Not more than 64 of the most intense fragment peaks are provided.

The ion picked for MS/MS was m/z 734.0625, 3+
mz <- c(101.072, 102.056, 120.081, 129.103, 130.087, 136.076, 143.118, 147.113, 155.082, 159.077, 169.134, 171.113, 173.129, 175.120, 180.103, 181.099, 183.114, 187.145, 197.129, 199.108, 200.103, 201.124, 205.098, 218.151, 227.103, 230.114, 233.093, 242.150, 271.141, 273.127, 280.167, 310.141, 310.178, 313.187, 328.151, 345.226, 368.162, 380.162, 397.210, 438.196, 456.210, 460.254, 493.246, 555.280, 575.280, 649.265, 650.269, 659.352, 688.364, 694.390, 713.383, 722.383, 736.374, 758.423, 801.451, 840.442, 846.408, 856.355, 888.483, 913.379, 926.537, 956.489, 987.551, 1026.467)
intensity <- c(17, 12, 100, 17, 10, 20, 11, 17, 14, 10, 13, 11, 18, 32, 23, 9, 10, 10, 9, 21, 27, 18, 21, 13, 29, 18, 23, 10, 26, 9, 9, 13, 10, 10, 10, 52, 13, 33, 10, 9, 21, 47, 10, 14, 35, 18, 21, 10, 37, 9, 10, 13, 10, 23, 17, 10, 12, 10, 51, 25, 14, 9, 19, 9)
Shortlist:
#1 AQALQFVPETQVSLLDN[+0.9840]GLR: 0.99
Elemental formula: C97H158N26O32 | Calculated monoisotopic mass: 2199.1535 Da | Precursor mass error: +5.5 ppm | Cleavages seen: 12 of 19 | Observed mass: 2199.166 Da
Annotation:
y1+: 175.120
y3+: 345.226
y4+: 460.254
y5+: 575.280
y6+: 688.364
y7+: 801.451
y8+: 888.483
y9+: 987.551
b2+: 200.103
b3+: 271.141
b6+: 659.352
b7+: 758.423
int(PET-H2O): 310.141
int(QAL): 313.187
int(PET): 328.151
int(PETQ): 456.210
int(PETQV): 555.280
imm(Q): 101.072
imm(E): 102.056
imm(F): 120.081

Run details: The sample originates from Homo sapiens. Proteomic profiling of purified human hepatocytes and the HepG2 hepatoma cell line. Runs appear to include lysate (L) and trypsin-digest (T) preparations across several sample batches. Experimental condition: method: Q Exactive, LC-MS/MS. These are HCD spectra.